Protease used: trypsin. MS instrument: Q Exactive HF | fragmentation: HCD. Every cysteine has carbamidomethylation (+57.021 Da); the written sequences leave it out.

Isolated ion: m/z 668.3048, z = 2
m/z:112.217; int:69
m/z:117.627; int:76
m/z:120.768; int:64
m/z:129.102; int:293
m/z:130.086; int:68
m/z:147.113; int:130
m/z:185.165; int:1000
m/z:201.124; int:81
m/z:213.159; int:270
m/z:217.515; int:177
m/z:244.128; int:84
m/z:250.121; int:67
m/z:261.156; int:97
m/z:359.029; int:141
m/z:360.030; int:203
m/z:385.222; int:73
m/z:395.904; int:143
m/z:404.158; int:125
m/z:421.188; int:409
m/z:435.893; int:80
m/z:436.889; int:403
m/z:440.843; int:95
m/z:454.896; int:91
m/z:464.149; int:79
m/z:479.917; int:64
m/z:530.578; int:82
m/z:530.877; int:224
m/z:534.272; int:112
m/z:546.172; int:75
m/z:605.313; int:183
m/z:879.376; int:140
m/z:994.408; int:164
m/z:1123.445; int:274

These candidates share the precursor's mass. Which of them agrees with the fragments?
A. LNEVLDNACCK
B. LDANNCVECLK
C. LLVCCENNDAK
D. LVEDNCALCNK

D, LVEDNCALCNK. For the b and y ions, the match counts are 1 for A, 1 for B, 1 for C and 9 for D.

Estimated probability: 99%
Ion assignments: 185.165 a2, 421.188 y3, 129.102 y1-H2O, 1123.445 y9, 213.159 b2, 605.313 y5, 994.408 y8, 879.376 y7, 147.113 y1, 404.158 y3-NH3, 534.272 y4, 261.156 y2, 244.128 y2-NH3, 130.086 y1-NH3